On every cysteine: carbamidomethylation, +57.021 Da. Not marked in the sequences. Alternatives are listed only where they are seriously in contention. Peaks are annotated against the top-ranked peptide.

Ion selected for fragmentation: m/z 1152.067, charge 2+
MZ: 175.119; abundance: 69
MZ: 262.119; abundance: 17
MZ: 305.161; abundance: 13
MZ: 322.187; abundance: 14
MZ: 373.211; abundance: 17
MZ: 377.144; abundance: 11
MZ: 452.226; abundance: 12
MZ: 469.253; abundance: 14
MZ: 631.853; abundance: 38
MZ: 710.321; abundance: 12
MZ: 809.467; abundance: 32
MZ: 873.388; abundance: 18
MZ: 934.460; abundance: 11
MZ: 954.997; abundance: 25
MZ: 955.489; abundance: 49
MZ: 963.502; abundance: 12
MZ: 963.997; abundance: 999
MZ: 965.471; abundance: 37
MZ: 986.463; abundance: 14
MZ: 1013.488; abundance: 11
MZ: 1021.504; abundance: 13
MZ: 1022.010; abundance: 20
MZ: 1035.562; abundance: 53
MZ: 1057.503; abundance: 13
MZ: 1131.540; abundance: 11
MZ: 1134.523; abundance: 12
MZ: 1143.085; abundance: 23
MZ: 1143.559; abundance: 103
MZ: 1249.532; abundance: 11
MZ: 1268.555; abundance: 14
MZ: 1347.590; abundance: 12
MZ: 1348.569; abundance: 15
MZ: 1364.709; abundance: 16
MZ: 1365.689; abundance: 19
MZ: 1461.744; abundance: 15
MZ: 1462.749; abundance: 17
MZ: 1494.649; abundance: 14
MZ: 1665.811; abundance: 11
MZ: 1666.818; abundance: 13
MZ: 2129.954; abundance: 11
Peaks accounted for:
  175.12 y1
  262.12 b2
  305.16 y2-NH3
  322.19 y2
  377.14 b3
  452.23 y3-NH3
  469.25 y3
  631.85 y10^2+
  809.47 y6
  955.00 y16-H2O^2+
  955.49 y16-NH3^2+
  964.00 y16^2+
  1021.50 y17^2+
  1022.01 y17^2+ isotope
  1035.56 y8
  1143.56 precursor-NH3^2+
  1461.74 y12-NH3
  1462.75 y12-NH3 isotope
  1494.65 b13
Top hit: NFDPFGFSEARPENLLFFR (90%)
Chemical formula: C109H151N27O29; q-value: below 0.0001; Protein match: Light harvesting complex protein (LHCP30, D7FQJ9); Observed mass: 2302.119 Da; Residues the ladder does not order: N1-F2, P4-E9, A10-R11, P12-E13, N14-L16

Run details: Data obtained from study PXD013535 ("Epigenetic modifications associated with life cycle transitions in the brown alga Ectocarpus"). This one is from Ectocarpus siliculosus. The sample: strain: Ec32; material: histones from isolated nuclei; extract: acid-extracted histones, SDS-PAGE gel band, protease digest. Proteins were subjected to digestion with trypsin. Instrument and fragmentation method: Q Exactive HF-X, HCD.